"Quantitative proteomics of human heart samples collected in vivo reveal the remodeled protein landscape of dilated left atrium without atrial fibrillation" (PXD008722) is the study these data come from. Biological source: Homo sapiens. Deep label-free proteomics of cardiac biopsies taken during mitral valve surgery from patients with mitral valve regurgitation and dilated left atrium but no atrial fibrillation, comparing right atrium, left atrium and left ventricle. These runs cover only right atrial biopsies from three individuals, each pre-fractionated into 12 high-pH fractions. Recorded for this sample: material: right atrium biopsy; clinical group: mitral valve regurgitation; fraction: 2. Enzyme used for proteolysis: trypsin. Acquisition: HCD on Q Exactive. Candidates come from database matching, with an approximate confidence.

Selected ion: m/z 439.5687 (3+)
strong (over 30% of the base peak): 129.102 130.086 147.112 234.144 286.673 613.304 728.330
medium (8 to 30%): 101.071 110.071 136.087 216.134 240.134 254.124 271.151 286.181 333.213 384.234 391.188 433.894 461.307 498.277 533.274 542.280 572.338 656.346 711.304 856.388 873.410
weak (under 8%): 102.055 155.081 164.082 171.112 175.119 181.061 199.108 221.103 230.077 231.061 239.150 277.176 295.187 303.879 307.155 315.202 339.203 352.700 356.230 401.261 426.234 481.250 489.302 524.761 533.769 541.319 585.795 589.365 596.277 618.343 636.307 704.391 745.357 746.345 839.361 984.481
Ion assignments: 147.112 -> y1 | 234.144 -> y2 | 333.213 -> y3 | 461.307 -> y4 | 589.365 -> y5 | 295.187 -> y5++ | 704.391 -> y6 | 352.700 -> y6++ | 271.151 -> b2 | 384.234 -> b3 | 498.277 -> b4 | 613.304 -> b5 | 307.155 -> b5++ | 728.330 -> b6 | 856.388 -> b7 | 984.481 -> b8 | 542.280 -> b9++ | 585.795 -> b10++ | 129.102 -> y1-H2O | 130.086 -> y1-NH3 | 216.134 -> y2-H2O | 315.202 -> y3-H2O | 572.338 -> y5-NH3 | 286.181 -> y5-H2O++ | 286.673 -> y5-NH3++ | 254.124 -> b2-NH3 | 481.250 -> b4-NH3 | 596.277 -> b5-NH3 | 711.304 -> b6-NH3 | 839.361 -> b7-NH3 | 533.274 -> b9-H2O++ | 533.769 -> b9-NH3++ | 433.894 -> parent-NH3+++ | 230.077 -> int ND | 231.061 -> int DN(deam) | 356.230 -> int QKV | 101.071 -> imm(Q)
Proposed peptides: {"NRINDN(deam)QKVSK": "firm, 99%"}
Chemical formula: C53H93N19O20
Error: -0.1 ppm
Order not shown by the fragments: N1-R2